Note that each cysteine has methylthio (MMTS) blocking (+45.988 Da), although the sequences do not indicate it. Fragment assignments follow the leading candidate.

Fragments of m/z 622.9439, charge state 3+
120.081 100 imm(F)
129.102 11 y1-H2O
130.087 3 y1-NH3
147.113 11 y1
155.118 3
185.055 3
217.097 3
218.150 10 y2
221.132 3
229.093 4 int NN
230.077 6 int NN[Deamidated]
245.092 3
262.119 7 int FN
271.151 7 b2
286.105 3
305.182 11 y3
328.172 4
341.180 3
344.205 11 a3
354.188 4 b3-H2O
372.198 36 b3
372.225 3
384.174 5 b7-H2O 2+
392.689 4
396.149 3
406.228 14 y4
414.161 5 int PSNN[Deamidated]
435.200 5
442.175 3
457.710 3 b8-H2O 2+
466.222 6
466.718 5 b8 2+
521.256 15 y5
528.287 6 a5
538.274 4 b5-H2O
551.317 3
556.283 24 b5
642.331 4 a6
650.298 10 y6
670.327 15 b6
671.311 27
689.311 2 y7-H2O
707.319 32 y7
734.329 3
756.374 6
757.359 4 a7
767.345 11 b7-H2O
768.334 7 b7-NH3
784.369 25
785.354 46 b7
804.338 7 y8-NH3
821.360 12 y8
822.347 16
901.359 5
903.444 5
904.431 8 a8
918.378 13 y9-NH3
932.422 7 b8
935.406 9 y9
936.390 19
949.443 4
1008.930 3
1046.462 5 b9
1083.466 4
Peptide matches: {"RNTPSNN[Deamidated]FNNGEDTSAK": "less likely, 30%", "RNTPSNNFN[Deamidated]NGEDTSAK": "less likely, 25%", "RNTPSN[Deamidated]NFNNGEDTSAK": "less likely, 25%", "RNTPSNNFNN[Deamidated]GEDTSAK": "less likely, 5%"}
The fragments leave the site open.
From protein: Uncharacterized protein (AXG93_4831s1400, A0A176W8N4); Residues: 422-438; Organism: Marchantia polymorpha; Neutral mass: 1865.810 Da

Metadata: Species of origin: Marchantia polymorpha. Digestion protease: trypsin. Instrument: Orbitrap Exploris 480 (fragmentation by HCD).